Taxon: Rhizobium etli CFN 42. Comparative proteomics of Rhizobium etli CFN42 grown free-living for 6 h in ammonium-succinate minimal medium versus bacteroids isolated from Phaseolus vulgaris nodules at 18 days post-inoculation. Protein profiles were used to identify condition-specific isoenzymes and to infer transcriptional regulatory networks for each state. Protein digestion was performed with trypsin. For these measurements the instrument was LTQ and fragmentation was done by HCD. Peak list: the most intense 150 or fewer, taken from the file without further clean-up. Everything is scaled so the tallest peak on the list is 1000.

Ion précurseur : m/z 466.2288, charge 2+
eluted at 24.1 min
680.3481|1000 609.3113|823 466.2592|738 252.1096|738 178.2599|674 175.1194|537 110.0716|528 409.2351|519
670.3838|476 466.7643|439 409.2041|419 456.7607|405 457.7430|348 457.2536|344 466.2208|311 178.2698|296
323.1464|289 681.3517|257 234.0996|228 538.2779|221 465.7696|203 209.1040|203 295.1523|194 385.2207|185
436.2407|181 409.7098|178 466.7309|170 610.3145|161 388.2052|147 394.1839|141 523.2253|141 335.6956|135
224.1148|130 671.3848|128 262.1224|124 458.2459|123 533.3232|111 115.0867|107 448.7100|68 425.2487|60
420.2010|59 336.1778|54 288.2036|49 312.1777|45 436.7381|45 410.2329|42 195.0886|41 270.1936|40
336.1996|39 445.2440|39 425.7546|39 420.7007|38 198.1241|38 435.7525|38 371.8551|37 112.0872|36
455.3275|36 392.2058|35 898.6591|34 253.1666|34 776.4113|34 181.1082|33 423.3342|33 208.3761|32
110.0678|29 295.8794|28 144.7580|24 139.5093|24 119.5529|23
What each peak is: 680.3481 = y6; 609.3113 = y5; 252.1096 = b3; 175.1194 = y1; 110.0716 = imm(H); 409.2351 = y3; 409.2041 = y7^2; 323.1464 = b4; 681.3517 = y6 isotope; 234.0996 = b3-H2O; 538.2779 = y4; 209.1040 = internal HA; 295.1523 = y2-NH3; 409.7098 = y7^2 isotope; 610.3145 = y5 isotope; 394.1839 = b5; 523.2253 = b6; 224.1148 = a3; 312.1777 = y2; 195.0886 = internal GH; 112.0872 = imm(R-NH3); 392.2058 = y3-NH3; 181.1082 = internal HA-CO
Sequences that fit:
- GGHAAQ[+0.9840]PHR: 99%
Formula: C38H58N16O12
Precursor mass error: +1.1 ppm
Bond coverage: 7 of 8
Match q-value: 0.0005
Species: Rhizobium etli
Measured neutral mass: 930.443 Da
Order not shown by the fragments: none